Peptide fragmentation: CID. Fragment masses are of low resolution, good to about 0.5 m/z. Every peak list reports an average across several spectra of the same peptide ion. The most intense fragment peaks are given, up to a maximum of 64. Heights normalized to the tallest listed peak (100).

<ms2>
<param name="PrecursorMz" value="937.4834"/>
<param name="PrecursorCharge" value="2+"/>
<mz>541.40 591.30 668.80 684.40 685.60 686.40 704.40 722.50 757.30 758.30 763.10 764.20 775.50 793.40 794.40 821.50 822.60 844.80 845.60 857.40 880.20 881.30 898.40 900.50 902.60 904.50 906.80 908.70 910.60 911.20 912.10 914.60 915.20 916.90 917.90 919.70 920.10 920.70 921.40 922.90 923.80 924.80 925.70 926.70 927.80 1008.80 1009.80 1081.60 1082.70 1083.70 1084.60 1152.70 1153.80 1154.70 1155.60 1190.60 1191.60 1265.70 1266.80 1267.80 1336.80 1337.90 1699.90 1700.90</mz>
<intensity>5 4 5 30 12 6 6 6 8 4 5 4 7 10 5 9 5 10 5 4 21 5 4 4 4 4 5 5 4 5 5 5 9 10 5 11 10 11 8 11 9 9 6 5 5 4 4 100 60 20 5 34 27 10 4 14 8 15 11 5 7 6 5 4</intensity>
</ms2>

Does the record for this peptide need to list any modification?
Nope.

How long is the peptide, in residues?
Its length is 16 residues.

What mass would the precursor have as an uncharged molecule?
Multiplying (m/z − 1.00728) by 2 gives a neutral mass of 1872.952 Da.

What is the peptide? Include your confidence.
#1 DAYSTALAPYHPWLIR | 99%

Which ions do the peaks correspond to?
| m/z | ion |
|---|---|
| 541.40 | y8^2+ |
| 591.30 | b6-H2O |
| 668.80 | y11^2+ |
| 684.40 | y5 |
| 685.60 | y5 M+1 |
| 704.40 | b7-H2O |
| 722.50 | b7 |
| 763.10 | y13^2+ |
| 775.50 | b8-H2O |
| 793.40 | b8 |
| 794.40 | b8 M+1 |
| 821.50 | y6 |
| 822.60 | y6 M+1 |
| 844.80 | y14^2+ |
| 880.20 | y15^2+ |
| 1081.60 | y8 |
| 1082.70 | y8 M+1 |
| 1152.70 | y9 |
| 1153.80 | y9 M+1 |
| 1190.60 | b11 |
| 1191.60 | b11 M+1 |
| 1265.70 | y10 |
| 1266.80 | y10 M+1 |
| 1336.80 | y11 |
| 1337.90 | y11 M+1 |
| 1699.90 | b15 |
| 1700.90 | b15 M+1 |

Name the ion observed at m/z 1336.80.
m/z 1336.80 represents y11, namely the last 11 residues (ALAPYHPWLIR), charge 1+.

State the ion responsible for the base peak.
You are looking at y8 at m/z 1081.60, which corresponds to the last 8 residues (PYHPWLIR), charge 1+.

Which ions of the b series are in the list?
b7, b8, b11 and b15.